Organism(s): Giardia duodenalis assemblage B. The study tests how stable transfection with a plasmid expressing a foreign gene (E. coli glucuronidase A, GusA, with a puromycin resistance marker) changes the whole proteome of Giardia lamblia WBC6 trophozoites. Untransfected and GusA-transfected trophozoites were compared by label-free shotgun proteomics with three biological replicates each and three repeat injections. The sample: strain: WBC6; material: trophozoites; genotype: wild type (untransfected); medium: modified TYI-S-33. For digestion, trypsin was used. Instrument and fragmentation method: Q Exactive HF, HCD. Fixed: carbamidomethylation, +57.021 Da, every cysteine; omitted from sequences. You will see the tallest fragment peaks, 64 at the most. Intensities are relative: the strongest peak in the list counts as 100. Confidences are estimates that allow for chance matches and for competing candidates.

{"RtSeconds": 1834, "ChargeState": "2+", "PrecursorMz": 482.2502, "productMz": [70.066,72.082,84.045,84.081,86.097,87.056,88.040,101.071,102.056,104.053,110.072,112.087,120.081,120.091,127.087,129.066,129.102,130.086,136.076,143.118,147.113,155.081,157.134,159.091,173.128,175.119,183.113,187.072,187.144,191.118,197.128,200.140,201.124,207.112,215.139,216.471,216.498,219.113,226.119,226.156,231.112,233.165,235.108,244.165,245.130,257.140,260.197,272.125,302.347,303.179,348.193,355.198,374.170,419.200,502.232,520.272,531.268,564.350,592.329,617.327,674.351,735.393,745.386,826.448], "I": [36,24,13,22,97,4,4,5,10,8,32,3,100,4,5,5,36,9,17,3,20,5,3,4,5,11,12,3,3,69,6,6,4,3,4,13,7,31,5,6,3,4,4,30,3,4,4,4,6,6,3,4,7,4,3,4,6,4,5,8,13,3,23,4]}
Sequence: AFAGPFEPK - 99%
PTMs: none
Molecular formula: C47H66N10O12
Mass error: -0.3 ppm
Matched intensity: 57%
Bond coverage: 6 of 8
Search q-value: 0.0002
Measured neutral mass: 962.486 Da
Order not fixed by the main ion series: A1-F2, F6-E7
Fragment assignments: 147.113 [y1]; 244.165 [y2]; 520.272 [y4]; 617.327 [y5]; 674.351 [y6]; 745.386 [y7]; 219.113 [b2]; 129.102 [y1-H2O]; 130.086 [y1-NH3]; 226.156 [y2-H2O]; 355.198 [y3-H2O]; 191.118 [a2]; 101.071 [int. AG-CO]; 127.087 [int. GP-CO]; 129.066 [int. AG]; 155.081 [int. GP]; 226.119 [int. AGP]; 245.130 [int. PF]; 374.170 [int. PFE]; 70.066 [immonium P]; 84.045 [immonium E-H2O]; 84.081 [immonium K-NH3]; 102.056 [immonium E]; 120.081 [immonium F]